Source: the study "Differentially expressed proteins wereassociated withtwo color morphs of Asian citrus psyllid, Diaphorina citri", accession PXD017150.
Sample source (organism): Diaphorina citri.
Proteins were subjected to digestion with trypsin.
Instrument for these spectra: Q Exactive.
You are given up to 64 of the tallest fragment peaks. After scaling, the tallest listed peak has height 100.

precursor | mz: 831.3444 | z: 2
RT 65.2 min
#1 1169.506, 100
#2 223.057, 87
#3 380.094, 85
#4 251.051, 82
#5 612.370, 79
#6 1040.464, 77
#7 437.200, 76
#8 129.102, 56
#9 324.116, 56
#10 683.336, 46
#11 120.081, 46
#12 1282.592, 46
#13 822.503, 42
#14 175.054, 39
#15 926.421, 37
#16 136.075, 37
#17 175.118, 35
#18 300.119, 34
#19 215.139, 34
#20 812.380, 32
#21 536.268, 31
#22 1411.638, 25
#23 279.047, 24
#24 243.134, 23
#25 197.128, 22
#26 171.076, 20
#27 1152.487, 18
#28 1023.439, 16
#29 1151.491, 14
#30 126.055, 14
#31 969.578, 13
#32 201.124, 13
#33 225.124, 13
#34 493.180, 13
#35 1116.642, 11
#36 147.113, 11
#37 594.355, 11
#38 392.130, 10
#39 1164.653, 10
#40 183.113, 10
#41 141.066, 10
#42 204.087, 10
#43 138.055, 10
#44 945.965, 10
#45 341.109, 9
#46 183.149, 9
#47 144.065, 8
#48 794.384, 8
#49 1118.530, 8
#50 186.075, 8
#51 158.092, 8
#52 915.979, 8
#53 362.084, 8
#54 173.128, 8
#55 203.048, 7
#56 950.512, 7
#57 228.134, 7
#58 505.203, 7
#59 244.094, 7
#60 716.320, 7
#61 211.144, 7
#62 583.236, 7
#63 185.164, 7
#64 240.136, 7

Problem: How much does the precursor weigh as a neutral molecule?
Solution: 1660.674 Da, i.e. (m/z − 1.00728) × 2.

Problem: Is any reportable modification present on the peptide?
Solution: Yes, specifically methylthio (MMTS) blocking on C2 and methylthio (MMTS) blocking on C12.

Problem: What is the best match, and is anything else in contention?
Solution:
* TC(+45.99)ELENNEFVLC(+45.99)R | secure, 99%

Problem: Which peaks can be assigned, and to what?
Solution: 120.081 immonium F | 158.092 y1-17 | 175.118 y1 | 215.139 internal EL-28 | 223.057 a2 | 225.124 internal EL-18 | 243.134 internal EL | 244.094 internal EN | 251.051 b2 | 279.047 internal C(+45.99)E | 324.116 y2 | 362.084 b3-18 | 380.094 b3 | 392.130 internal C(+45.99)EL | 437.200 y3 | 493.180 b4 | 505.203 internal NNEF | 536.268 y4 | 683.336 y5 | 812.380 y6 | 926.421 y7 | 1023.439 y8-17 | 1040.464 y8 | 1151.491 y9-18 | 1152.487 y9-17 | 1169.506 y9 | 1282.592 y10 | 1411.638 y11